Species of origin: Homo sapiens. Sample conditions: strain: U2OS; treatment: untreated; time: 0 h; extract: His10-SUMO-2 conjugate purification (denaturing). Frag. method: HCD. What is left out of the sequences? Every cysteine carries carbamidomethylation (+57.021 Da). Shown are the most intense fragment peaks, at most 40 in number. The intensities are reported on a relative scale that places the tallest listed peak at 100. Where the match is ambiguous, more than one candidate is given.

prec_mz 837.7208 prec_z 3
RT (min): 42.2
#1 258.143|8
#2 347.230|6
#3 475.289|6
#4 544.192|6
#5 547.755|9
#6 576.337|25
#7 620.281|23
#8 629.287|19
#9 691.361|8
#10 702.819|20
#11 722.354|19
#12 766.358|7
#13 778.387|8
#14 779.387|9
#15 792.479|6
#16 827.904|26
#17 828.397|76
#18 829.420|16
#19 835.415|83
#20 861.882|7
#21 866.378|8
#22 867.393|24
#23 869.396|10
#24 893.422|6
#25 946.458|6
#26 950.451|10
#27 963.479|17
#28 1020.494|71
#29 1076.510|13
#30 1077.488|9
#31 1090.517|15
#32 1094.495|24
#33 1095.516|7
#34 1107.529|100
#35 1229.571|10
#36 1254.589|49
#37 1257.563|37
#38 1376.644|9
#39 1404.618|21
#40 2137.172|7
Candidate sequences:
1. GARGPGPEGGGGGSYFSGQGSDTGASLK (99%)
Mods: none
Molecular formula: C104H159N33O40
Precursor mass error: -0.7 ppm
Intensity explained: 77%
Bond coverage: 15 of 27
Source protein: Transcription factor JunB (JUNB, P17275)
Position in protein: 54-81
Organism: Homo sapiens
Measured neutral mass: 2510.141 Da
Order taken from the database: G1-E8, G13-S14, G24-A25, S26-K28
Peak assignments:
- 347.230: y3
- 475.289: y5
- 547.755: b14++
- 576.337: y6
- 620.281: b15-H2O++
- 629.287: b15++
- 691.361: y7
- 702.819: b16++
- 722.354: b8
- 778.387: y8
- 779.387: b9
- 835.415: y9
- 867.393: b20++
- 893.422: b11
- 946.458: y10-NH3
- 950.451: b12
- 963.479: y10
- 1020.494: y11
- 1077.488: b14-NH3
- 1090.517: y12-NH3
- 1094.495: b14
- 1107.529: y12
- 1229.571: a15
- 1254.589: y13
- 1257.563: b15
- 1376.644: a16
- 1404.618: b16